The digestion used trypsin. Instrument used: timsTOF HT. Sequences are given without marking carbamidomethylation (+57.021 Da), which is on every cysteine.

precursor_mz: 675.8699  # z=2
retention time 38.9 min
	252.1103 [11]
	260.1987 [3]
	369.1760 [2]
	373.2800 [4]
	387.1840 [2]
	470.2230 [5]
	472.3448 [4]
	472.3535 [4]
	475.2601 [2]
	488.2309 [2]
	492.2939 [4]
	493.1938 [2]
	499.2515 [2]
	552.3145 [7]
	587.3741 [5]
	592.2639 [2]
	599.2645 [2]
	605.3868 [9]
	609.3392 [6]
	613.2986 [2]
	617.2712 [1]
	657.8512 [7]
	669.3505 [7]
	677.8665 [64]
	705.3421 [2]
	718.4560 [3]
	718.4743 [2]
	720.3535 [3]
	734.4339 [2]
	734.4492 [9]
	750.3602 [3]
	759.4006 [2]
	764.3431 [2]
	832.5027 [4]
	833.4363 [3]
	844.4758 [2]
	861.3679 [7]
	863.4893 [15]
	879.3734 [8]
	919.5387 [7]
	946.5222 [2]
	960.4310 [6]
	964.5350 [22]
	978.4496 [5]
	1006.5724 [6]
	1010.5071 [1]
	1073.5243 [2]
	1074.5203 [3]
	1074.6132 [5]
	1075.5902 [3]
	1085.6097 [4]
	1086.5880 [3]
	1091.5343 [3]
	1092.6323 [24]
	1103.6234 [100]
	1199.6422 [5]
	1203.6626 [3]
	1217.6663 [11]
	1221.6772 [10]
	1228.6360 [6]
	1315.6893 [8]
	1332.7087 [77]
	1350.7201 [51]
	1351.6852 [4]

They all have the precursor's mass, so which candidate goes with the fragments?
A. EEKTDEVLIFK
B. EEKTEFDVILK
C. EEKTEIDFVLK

Chosen: B (EEKTEFDVILK). Matches among the b and y ions: 6 for A, 16 for B and 10 for C.

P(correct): 0.99
Labelled peaks: {"1350.7201": "precursor+", "1092.6323": "y9+", "964.5350": "y8+", "863.4893": "y7+", "1221.6772": "y10+", "734.4492": "y6+", "879.3734": "b7+", "861.3679": "b7-H2O+", "960.4310": "b8-H2O+", "1074.6132": "y9-H2O+", "470.2230": "b4-H2O+", "587.3741": "y5+", "978.4496": "b8+", "472.3535": "y4+", "373.2800": "y3+", "1091.5343": "b9+", "260.1987": "y2+", "1203.6626": "y10-H2O+", "1074.5203": "b9-NH3+", "1075.5902": "y9-NH3+", "946.5222": "y8-H2O+", "1073.5243": "b9-H2O+", "488.2309": "b4+", "599.2645": "b5-H2O+", "369.1760": "b3-H2O+", "493.1938": "TEFD internal", "764.3431": "b6+", "387.1840": "b3+", "617.2712": "b5+"}